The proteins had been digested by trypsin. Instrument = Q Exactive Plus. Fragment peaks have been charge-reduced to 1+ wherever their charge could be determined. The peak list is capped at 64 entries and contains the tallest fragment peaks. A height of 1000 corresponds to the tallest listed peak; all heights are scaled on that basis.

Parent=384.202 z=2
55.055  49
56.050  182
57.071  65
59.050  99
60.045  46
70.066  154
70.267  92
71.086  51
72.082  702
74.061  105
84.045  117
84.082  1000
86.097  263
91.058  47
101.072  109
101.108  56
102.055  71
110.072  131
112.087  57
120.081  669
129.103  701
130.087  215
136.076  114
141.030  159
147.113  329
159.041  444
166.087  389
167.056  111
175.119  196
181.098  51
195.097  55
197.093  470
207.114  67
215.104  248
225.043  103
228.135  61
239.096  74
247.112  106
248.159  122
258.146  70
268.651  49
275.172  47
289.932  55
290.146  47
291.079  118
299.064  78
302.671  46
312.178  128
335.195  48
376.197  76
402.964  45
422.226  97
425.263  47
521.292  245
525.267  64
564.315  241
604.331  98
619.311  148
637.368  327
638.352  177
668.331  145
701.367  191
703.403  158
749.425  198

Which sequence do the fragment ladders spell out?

The precursor, m/z 384.202 with charge state 2+, has neutral mass 766.389 Da.

Beginning at water plus a proton (19.018), read the y ions from the C-terminus:
y1 147.113: +128.095 = K
y2 248.159: +101.046 = T
y3 335.195: +87.036 = S
y4 422.226: +87.031 = S
y5 521.292: +99.066 = V
y6 668.331: +147.039 = M(+15.99)
The gap from the last y ion to the whole peptide (MH+) is 99.07, which corresponds to V

The matched peptide reads VM(ox)VSSTK and has a calculated mass of 766.389 Da.

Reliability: high
What each peak is: 60.045 imm S; 72.082 imm V; 74.061 imm T; 84.082 imm K-17; 101.108 imm K; 129.103 y1-18; 130.087 y1-17; 147.113 y1; 247.112 b2; 248.159 y2; 335.195 y3; 422.226 y4; 521.292 y5; 604.331 y6-64; 668.331 y6